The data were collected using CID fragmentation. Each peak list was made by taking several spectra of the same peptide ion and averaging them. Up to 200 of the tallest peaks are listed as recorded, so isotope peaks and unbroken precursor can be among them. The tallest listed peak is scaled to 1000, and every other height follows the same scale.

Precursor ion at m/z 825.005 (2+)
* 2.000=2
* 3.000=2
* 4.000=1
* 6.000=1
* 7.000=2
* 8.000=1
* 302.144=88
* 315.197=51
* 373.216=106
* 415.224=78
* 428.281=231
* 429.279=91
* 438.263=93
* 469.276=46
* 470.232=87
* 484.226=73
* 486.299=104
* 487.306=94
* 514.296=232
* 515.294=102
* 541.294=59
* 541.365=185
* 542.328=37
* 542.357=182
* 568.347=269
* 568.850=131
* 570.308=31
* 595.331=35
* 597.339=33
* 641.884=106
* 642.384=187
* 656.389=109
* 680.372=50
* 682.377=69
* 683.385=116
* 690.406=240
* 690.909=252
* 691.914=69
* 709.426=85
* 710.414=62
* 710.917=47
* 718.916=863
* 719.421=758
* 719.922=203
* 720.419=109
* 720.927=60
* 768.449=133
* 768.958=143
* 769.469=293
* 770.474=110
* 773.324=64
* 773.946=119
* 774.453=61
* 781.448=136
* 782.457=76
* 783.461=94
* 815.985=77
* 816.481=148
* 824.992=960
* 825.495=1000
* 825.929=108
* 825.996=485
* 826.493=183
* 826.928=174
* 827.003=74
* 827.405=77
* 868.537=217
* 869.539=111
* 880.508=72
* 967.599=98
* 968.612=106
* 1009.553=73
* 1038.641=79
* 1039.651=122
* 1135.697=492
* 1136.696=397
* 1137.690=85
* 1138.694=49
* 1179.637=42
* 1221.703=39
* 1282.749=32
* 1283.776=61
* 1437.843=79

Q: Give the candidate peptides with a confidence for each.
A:
1. LVGPFPAVVLDLPALK [confident]

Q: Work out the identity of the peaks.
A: 302.144 is int(GPF); 415.224 is int(FPAV); 428.281 is y4; 429.279 is y4 iso1; 486.299 is a5; 514.296 is b5; 515.294 is b5 iso1; 541.365 is y5; 568.347 is y11^2; 568.850 is y11^2 iso1; 595.331 is int(PAVVLD); 641.884 is y12^2; 656.389 is y6; 682.377 is b7; 690.406 is y13^2; 690.909 is y13^2 iso1; 710.414 is y14-NH3^2; 710.917 is y14-NH3^2 iso1; 718.916 is y14^2; 719.421 is y14^2 iso1; 719.922 is y14^2 iso2; 720.419 is y14^2 iso3; 768.449 is y15^2; 768.958 is y15^2 iso1; 769.469 is y7; 770.474 is y7 iso1; 781.448 is b8; 782.457 is b8 iso1; 815.985 is prec-H2O^2; 816.481 is prec-NH3^2; 824.992 is prec^2; 825.495 is prec^2 iso1; 825.996 is prec^2 iso2; 826.493 is prec^2 iso3; 868.537 is y8; 869.539 is y8 iso1; 880.508 is b9; 967.599 is y9; 968.612 is y9 iso1; 1038.641 is y10; 1135.697 is y11; 1136.696 is y11 iso1; 1137.690 is y11 iso2; 1138.694 is y11 iso3; 1221.703 is b12; 1282.749 is y12